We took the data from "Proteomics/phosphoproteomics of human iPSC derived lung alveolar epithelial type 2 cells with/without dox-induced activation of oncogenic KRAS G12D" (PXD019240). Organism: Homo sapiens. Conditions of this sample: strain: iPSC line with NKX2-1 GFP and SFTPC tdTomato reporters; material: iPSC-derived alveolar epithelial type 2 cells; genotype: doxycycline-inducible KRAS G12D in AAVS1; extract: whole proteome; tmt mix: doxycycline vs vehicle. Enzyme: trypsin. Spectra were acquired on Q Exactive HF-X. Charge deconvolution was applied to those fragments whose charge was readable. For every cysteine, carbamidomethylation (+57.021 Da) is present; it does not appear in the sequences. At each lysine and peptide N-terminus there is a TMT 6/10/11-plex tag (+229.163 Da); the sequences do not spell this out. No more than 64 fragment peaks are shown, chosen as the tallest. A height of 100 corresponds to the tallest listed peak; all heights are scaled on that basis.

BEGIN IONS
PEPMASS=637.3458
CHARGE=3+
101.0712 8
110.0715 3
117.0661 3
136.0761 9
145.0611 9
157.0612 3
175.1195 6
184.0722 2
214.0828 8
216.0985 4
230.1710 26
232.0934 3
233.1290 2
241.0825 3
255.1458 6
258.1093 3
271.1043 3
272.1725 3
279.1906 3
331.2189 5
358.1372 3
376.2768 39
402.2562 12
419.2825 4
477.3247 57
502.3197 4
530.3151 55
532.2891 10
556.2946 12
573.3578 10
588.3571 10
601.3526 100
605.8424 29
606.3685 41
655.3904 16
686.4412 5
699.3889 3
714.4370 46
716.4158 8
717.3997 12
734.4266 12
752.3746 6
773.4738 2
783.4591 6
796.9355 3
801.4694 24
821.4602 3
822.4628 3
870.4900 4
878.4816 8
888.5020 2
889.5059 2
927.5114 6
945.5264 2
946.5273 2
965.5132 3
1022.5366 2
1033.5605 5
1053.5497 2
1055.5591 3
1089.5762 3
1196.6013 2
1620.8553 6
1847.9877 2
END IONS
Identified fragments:
imm Q 101.0712
internal SG-CO 117.0661
internal SG 145.0611
internal SSG-H2O 214.0828
internal SQ 216.0985
tag ion 230.1710
internal SSG 232.0934
internal QE 258.1093
b1 331.2189
y1 376.2768
b2 402.2562
y2 477.3247
a3 502.3197
b3 530.3151
a4 573.3578
y3-H2O 588.3571
b4 601.3526
y3 606.3685
a5 686.4412
b5 714.4370
y4-H2O 716.4158
y4-NH3 717.3997
y4 734.4266
a6 773.4738
b6-H2O 783.4591
b6 801.4694
y5 821.4602
b7-H2O 870.4900
y6 878.4816
b7 888.5020
b7 isotope 889.5059
b8-H2O 927.5114
b8 945.5264
b8 isotope 946.5273
y7 965.5132
y8 1022.5366
b10 1089.5762
y10 1196.6013
Candidate peptides:
* TAQALSSGSGSQETK, 0.99
PTMs: only the fixed ones
Molecular formula: C73[13C]8H138N20[15N]2O30
Calculated mass: 1909.0158 Da
Precursor error: -0.1 ppm
Backbone bonds with an ion: 14 of 14
Taxon: Homo sapiens
Neutral mass: 1909.016 Da
Stretches of unproven order: none